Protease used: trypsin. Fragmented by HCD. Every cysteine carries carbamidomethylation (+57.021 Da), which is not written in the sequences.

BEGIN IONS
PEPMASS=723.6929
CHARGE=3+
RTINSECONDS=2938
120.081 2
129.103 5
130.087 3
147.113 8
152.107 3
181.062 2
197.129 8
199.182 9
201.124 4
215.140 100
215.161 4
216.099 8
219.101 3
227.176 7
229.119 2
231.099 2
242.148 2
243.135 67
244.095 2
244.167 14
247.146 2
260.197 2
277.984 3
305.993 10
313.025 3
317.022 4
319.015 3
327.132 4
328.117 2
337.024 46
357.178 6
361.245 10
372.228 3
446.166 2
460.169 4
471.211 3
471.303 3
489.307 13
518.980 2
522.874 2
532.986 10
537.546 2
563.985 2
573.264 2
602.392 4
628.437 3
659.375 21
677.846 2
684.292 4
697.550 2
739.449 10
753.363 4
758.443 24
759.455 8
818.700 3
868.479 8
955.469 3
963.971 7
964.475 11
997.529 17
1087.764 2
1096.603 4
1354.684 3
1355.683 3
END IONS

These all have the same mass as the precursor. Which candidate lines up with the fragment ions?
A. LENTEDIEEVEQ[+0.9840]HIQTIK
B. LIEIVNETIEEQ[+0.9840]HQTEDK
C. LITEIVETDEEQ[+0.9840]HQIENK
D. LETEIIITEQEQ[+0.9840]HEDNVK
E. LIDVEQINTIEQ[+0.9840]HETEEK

Answer: A
Looking at matched b and y ions, we get 13 for A, 2 for B, 2 for C, 3 for D and 2 for E.

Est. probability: 0.99
Marked peaks: 129.103 y1-H2O; 130.087 y1-NH3; 147.113 y1; 201.124 internal DI-CO; 215.140 a2; 216.099 internal NT; 229.119 internal DI; 231.099 internal TE; 243.135 b2; 244.095 internal EN; 260.197 y2; 357.178 b3; 361.245 y3; 460.169 internal NTED; 489.307 y4; 602.392 y5; 677.846 y11^2; 684.292 b6-H2O; 739.449 y6; 955.469 y16-NH3^2; 963.971 y16^2; 964.475 y16^2 13C; 997.529 y8; 1096.603 y9; 1354.684 y11; 1355.683 y11 13C